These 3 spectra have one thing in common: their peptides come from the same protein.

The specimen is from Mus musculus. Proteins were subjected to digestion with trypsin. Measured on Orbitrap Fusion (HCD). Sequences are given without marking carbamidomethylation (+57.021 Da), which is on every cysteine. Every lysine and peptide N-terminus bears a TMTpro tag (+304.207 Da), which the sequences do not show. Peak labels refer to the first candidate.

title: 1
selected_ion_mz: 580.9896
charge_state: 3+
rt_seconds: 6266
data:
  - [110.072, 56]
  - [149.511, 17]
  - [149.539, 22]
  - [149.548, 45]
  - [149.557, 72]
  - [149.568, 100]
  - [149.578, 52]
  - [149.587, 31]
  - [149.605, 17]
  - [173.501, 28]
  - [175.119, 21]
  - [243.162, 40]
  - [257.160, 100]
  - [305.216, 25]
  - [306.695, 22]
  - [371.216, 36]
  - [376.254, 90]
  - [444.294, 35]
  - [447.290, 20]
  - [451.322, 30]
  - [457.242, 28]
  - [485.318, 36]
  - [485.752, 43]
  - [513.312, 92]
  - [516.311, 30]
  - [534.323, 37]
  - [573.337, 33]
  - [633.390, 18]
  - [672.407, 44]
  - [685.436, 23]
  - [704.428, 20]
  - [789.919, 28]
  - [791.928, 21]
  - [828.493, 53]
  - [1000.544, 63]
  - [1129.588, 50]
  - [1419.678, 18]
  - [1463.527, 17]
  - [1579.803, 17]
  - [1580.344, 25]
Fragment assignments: 110.072 immonium H, 175.119 y1, 257.160 b2(2+), 305.216 tag ion, 306.695 b3(2+), 371.216 b4(2+), 376.254 b1, 444.294 y4, 457.242 b6(2+), 485.318 a2, 485.752 b7(2+), 513.312 b2, 573.337 y5, 672.407 y6, 828.493 y8, 1000.544 y10, 1129.588 y11
Putative IDs:
#1 AHVEGDGVVEGVIR (prob. 0.99)

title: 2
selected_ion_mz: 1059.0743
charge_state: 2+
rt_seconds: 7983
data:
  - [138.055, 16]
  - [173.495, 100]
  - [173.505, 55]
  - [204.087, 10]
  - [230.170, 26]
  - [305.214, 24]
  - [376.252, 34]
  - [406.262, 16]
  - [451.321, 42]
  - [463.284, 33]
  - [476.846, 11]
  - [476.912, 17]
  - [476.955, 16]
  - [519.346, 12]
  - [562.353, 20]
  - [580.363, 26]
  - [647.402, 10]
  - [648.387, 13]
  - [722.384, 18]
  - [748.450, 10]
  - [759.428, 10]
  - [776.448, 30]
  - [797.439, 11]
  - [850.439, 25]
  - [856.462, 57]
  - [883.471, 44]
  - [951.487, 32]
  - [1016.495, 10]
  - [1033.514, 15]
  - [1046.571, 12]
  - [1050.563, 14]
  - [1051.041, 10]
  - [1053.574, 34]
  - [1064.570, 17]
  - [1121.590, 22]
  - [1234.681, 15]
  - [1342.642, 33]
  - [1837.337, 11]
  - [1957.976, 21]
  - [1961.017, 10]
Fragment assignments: 305.214 tag ion, 376.252 b1, 451.321 y1, 463.284 b2, 562.353 b3, 580.363 y2, 722.384 b4, 850.439 b5, 883.471 y5, 951.487 b6, 1046.571 b7-H2O, 1050.563 p-NH3(2+), 1053.574 y7, 1064.570 b7, 1121.590 b8, 1234.681 b9
Putative IDs:
#1 ASVCQTIGISSEEK (prob. 0.99)

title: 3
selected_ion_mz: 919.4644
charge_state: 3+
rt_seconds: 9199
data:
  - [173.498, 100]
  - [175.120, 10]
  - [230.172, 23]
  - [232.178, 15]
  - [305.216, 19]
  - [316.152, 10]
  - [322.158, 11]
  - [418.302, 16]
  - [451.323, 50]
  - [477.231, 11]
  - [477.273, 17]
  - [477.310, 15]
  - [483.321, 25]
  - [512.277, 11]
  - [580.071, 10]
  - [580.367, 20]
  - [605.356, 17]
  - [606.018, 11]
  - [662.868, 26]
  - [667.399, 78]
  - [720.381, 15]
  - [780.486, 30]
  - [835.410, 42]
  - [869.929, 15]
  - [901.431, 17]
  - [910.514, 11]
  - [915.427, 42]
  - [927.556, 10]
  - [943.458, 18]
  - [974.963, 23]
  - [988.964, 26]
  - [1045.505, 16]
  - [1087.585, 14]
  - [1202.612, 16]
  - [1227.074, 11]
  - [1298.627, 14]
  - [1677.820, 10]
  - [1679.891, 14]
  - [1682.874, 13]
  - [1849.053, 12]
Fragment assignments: 305.216 tag ion, 418.302 b1, 451.323 y1, 483.321 b3(2+), 580.367 y2, 605.356 b5(2+), 662.868 b6(2+), 667.399 y3, 720.381 b7(2+), 780.486 y4, 835.410 b9(2+), 915.427 b10(2+), 927.556 y5, 988.964 b11(2+), 1045.505 b12(2+), 1087.585 y6, 1202.612 y7
Putative IDs:
#1 LKDEDDDDDCFISEK (prob. 0.99)

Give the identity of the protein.
Structural maintenance of chromosomes flexible hinge domain-containing protein 1 (Smchd1, Q6P5D8).